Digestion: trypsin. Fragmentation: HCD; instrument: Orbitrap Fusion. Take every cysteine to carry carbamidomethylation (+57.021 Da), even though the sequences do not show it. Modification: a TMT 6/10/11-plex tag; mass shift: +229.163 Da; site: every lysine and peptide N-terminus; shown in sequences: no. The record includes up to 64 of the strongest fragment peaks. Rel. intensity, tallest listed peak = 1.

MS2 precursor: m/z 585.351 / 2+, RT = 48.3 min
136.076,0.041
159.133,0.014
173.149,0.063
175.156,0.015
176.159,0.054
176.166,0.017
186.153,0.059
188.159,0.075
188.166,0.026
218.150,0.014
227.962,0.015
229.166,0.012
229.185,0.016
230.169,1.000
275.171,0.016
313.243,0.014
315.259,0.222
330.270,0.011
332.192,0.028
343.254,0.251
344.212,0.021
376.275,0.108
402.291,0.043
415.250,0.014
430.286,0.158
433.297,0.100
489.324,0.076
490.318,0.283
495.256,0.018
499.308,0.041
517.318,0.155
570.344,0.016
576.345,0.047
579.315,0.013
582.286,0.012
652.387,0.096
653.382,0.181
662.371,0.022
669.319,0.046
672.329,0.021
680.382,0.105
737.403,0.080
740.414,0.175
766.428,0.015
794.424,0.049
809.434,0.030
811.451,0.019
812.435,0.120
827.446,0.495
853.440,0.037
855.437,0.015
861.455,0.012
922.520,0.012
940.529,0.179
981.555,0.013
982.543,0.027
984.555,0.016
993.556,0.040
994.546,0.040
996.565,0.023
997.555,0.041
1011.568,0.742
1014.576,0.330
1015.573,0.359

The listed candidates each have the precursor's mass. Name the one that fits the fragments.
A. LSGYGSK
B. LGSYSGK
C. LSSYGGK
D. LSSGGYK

Answer C: LSSYGGK. b and y ions matched to peaks: 6 for A, 6 for B, 12 for C and 8 for D.

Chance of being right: 99%
Matched peaks: y1 (376.275), y2 (433.297), y3 (490.318), y4 (653.382), y5 (740.414), y6 (827.446), b1 (343.254), b2 (430.286), b3 (517.318), b4 (680.382), b5 (737.403), b6 (794.424), y6-H2O (809.434), b3-H2O (499.308), b4-H2O (662.371), a1 (315.259), a2 (402.291), a3 (489.324), a4 (652.387), a6 (766.428), parent-H2O++ (576.345), immonium Y (136.076), cleaved tag (230.169)